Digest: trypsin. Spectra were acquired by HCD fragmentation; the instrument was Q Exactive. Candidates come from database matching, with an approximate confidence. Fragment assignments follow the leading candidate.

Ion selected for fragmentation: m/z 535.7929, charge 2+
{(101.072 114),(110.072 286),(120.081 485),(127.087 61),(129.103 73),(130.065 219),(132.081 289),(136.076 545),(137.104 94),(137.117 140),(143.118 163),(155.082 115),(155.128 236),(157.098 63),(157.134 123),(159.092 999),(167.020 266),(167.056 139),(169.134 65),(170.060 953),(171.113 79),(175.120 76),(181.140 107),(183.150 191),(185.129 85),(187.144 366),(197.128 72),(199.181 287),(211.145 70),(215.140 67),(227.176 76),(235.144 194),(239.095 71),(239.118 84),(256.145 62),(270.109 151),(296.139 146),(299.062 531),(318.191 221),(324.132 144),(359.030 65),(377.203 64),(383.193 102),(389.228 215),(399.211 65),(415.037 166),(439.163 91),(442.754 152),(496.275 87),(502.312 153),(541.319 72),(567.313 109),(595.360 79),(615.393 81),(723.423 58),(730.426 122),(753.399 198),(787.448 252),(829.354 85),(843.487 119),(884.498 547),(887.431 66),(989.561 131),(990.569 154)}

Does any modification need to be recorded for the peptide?
Yes, this peptide has a heavy SILAC label on K9.

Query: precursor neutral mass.
1069.571 Da, the result of (m/z minus 1.00728) times 2.

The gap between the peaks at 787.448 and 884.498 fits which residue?
The step is 97.050; proline (P) has residue mass 97.053 and matches it.

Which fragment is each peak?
{"136.076": "immonium Y", "137.117": "y1-18", "155.128": "y1", "159.092": "immonium W", "256.145": "a2", "270.109": "internal-PGD", "318.191": "y2", "383.193": "internal-PGDI", "389.228": "y3", "442.754": "y8^2+", "496.275": "internal-PGDIL", "502.312": "y4", "567.313": "internal-PGDILA", "615.393": "y5", "730.426": "y6", "753.399": "b7", "787.448": "y7", "884.498": "y8"}

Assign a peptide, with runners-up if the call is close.
WPGDILAYK[Label:13C(6)15N(2)] (prob. 99%)

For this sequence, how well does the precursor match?
That is an error of +2.3 ppm, since the calculated m/z is 535.7917.

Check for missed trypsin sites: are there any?
None present.